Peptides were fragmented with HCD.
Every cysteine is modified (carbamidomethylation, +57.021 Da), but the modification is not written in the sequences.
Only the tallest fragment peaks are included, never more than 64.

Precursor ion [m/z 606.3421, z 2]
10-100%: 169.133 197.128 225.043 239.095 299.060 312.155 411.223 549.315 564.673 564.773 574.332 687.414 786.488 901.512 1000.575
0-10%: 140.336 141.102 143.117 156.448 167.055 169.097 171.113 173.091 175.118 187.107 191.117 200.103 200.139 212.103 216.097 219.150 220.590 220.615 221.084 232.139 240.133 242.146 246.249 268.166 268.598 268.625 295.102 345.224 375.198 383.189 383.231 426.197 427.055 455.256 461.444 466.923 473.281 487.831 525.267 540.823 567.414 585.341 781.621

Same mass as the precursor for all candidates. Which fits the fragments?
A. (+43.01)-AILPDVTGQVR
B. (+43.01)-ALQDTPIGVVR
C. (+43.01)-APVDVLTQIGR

Best fit: C
Matched b and y fragment ions: 2 for A, 2 for B and 13 for C.

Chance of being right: 99%
Peaks accounted for: IG-CO internal (143.117), PV-CO internal (169.133), IG internal (171.113), y1 (175.118), PV internal (197.128), b2 (212.103), y2 (232.139), PVD internal (312.155), y3 (345.224), PVDV internal (411.223), b4 (426.197), y4 (473.281), b5 (525.267), y10^2 (549.315), y5 (574.332), y6 (687.414), y7 (786.488), y8 (901.512), y9 (1000.575)